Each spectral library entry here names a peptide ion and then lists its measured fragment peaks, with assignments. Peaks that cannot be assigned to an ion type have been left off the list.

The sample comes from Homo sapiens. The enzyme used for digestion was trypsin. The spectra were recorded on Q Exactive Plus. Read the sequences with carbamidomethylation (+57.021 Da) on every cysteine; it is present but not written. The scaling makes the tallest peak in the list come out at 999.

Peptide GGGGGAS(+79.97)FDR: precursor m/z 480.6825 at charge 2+
172.071 307 b3
175.118 361 y1
201.098 119 a4
229.092 133 b4
289.139 294 y5-98^2
317.650 737 y6-98^2
346.161 701 y7-98^2
357.154 207 b6
366.639 81 y6^2
374.672 314 y8-98^2
437.212 208 y3
506.236 661 y4-98
577.271 773 y5-98
604.210 187 y4
634.293 999 y6-98
691.313 568 y7-98
748.339 366 y8-98
Probability: 99%